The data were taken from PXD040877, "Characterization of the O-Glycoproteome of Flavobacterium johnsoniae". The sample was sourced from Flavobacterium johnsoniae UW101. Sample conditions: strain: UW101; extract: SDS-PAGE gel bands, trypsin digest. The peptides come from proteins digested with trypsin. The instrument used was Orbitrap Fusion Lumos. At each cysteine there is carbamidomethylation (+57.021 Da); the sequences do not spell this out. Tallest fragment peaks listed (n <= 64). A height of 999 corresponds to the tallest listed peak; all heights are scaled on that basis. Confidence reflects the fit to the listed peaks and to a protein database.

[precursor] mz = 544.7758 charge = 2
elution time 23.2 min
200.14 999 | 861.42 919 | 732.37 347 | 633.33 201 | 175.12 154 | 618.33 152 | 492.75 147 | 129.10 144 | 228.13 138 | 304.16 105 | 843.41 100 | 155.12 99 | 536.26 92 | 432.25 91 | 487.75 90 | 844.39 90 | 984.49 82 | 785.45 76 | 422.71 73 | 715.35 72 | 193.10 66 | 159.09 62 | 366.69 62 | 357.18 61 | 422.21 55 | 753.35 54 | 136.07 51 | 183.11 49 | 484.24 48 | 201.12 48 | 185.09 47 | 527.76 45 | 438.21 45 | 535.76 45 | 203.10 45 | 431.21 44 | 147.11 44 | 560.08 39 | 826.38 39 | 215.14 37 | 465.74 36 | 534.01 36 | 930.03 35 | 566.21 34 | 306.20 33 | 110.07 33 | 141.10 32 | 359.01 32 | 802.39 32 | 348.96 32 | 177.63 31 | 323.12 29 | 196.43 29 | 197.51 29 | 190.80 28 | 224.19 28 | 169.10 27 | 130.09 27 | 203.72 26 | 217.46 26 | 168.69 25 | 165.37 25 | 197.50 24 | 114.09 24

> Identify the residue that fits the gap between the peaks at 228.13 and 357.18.
The step is 129.05; glutamate (E) has residue mass 129.04 and matches it.

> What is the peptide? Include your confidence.
#1 NIENWKER - almost certain, 99%

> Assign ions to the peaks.
175.12 y1, 304.16 y2, 432.25 y3, 618.33 y4, 732.37 y5, 366.69 y5^2+, 861.42 y6, 431.21 y6^2+, 487.75 y7^2+, 228.13 b2, 357.18 b3, 715.35 y5-NH3, 843.41 y6-H2O, 844.39 y6-NH3, 422.21 y6-H2O^2+, 200.14 a2, 535.76 prec-H2O^2+, 536.26 prec-NH3^2+, 159.09 imm(W)

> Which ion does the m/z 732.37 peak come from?
Identity of m/z 732.37: y5 - the last 5 residues (NWKER), charge 1+.

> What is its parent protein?
Ferrous iron transport protein B (Fjoh_0962, A5FLB8), residues 403 to 410.

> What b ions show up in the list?
b2 and b3.